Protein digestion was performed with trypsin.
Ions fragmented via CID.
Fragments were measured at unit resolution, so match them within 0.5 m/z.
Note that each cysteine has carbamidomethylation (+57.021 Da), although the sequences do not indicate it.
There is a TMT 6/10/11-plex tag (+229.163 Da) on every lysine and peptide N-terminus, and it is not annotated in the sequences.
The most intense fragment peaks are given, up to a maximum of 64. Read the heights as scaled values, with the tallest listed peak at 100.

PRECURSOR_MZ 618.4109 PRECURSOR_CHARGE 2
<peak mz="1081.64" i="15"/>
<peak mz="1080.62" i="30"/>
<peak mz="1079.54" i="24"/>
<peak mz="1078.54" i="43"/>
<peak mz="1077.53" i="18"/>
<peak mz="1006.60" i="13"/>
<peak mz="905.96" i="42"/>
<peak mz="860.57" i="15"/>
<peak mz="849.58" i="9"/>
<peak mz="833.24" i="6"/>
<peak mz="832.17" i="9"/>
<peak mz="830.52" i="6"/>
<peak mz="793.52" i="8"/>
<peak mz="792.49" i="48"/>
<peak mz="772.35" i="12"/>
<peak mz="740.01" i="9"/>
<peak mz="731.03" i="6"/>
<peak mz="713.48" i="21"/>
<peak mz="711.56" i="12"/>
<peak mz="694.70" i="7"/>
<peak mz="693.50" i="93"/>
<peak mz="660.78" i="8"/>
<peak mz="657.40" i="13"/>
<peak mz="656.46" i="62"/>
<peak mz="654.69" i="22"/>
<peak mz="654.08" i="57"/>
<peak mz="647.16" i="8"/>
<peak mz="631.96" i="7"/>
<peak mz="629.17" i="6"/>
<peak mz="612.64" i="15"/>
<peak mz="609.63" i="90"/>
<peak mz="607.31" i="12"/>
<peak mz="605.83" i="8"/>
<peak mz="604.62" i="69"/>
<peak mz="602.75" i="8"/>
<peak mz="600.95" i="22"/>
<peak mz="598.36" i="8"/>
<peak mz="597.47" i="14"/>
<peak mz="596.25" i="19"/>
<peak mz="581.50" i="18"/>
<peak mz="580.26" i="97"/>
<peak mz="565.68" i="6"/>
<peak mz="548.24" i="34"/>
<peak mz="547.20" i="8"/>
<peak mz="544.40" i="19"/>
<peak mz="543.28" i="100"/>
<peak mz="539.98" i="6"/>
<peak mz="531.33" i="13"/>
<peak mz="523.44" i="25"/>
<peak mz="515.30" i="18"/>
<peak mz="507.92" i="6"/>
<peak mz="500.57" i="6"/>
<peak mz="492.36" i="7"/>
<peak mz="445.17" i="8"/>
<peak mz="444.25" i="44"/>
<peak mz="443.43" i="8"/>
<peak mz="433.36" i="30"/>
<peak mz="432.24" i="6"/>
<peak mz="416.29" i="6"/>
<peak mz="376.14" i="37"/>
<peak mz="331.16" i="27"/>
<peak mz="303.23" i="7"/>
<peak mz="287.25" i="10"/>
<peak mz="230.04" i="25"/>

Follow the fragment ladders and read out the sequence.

A precursor at m/z 618.4109 with charge 2+ means a neutral mass of 1234.807 Da.

y series, C-terminal residue first, counted from water plus a proton (19.018):
y1 376.14: +357.12 = K(+229.16)
y2 523.44: +147.30 = F
y3 580.26: +56.82 = G
y4 693.50: +113.24 = L/I
y5 792.49: +98.99 = V
Subtracting the last y ion from MH+: 443.32 = a gap that could be D + V, or L/I + T, after taking off the terminal +229.16

b ions in order from the N-terminus, measured from a proton (1.007):
b1 331.16: +330.15 = T with the terminal +229.16
b2 444.25: +113.09 = L/I
b3 543.28: +99.03 = V
b4 656.46: +113.18 = L/I
b5 713.48: +57.02 = G
b6 860.57: +147.09 = F
Last b ion to whole peptide (MH+, less water): 357.23 = K(+229.16)

Peptide match TLVLGFK; calc. mass 1234.805 Da. Caveat: nothing in these steps tells L from I.

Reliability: 99%
Labelled peaks: a1 at 303.23, b1 at 331.16, y1 at 376.14, a2 at 416.29, b2 at 444.25, b2 13C at 445.17, a3 at 515.30, y2 at 523.44, b3 at 543.28, b3 13C at 544.40, y3 at 580.26, precursor-H2O^2 at 609.63, b4 at 656.46, b4 13C at 657.40, y4 at 693.50, y4 13C at 694.70, b5 at 713.48, y5 at 792.49, y5 13C at 793.52, b6 at 860.57